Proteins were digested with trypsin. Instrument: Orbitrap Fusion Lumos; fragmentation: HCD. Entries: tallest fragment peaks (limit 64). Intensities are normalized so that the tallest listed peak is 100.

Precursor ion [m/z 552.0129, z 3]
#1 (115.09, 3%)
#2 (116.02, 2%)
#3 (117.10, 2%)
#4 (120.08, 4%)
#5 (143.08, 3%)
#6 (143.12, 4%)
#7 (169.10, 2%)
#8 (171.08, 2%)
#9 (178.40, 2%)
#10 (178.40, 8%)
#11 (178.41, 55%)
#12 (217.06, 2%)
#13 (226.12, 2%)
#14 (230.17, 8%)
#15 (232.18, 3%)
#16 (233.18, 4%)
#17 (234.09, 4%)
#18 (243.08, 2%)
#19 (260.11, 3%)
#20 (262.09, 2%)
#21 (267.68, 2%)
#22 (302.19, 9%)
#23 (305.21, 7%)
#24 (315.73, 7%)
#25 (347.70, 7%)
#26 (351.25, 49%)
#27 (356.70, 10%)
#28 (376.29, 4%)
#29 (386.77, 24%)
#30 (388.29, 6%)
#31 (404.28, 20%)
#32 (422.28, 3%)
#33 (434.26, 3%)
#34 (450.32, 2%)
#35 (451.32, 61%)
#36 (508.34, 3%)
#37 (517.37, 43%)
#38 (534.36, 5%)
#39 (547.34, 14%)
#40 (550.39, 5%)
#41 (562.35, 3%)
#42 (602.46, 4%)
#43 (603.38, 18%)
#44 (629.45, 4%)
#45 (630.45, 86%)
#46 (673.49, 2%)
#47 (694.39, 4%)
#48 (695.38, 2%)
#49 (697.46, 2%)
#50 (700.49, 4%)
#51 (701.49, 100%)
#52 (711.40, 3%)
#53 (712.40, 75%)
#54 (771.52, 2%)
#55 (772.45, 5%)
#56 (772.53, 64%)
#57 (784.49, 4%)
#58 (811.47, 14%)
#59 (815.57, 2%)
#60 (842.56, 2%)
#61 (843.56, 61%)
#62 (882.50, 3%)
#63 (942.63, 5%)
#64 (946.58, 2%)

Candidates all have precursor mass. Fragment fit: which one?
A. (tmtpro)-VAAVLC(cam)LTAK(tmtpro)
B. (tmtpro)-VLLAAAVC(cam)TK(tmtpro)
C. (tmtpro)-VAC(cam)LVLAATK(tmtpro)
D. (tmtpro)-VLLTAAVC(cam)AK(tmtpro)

Answer: B, (tmtpro)-VLLAAAVC(cam)TK(tmtpro). The b and y ions that match come to 2 for A, 12 for B, 2 for C and 4 for D.

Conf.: secure
Fragment assignments:
115.09: internal AA-28
143.08: internal AA
234.09: internal C(cam)T-28
260.11: internal VC(cam)
262.09: internal C(cam)T
267.68: y2-18^2
305.21: intact tag
347.70: y3-18^2
356.70: y3^2
376.29: a1
404.28: b1
451.32: y1
517.37: b2
534.36: y2-18
602.46: a3
630.45: b3
673.49: a4
694.39: y3-18
695.38: y3-17
701.49: b4
712.40: y3
772.53: b5
811.47: y4
815.57: a6
843.56: b6
882.50: y5
942.63: b7